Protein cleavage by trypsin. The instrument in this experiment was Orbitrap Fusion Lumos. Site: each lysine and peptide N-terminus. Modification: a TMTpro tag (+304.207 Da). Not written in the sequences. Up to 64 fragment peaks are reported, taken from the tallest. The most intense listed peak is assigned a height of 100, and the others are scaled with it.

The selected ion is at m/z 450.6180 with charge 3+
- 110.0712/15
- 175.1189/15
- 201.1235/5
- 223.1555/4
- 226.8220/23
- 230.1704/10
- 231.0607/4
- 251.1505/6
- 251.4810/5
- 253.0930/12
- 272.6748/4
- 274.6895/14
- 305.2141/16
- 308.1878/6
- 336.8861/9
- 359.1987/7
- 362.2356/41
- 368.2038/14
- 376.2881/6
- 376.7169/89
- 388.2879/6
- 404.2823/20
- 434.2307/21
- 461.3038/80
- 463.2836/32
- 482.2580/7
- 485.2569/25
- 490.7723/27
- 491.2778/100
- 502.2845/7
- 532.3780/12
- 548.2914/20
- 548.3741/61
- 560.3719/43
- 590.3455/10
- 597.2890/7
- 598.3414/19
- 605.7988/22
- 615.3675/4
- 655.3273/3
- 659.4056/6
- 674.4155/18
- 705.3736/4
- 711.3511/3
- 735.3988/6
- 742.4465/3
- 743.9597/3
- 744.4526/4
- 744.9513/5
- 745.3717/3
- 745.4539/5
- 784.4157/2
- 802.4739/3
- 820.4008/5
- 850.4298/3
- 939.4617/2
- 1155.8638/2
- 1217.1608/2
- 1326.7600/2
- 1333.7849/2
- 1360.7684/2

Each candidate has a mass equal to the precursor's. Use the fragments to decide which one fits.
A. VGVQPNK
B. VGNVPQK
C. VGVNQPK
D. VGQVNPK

The answer is C.

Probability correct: 0.95
Ions assigned: 274.6895 is y2^2 | 305.2141 is intact tag | 376.2881 is a1 | 404.2823 is b1 | 461.3038 is b2 | 532.3780 is a3 | 548.3741 is y2 | 560.3719 is b3 | 659.4056 is y3-NH3 | 674.4155 is b4 | 802.4739 is b5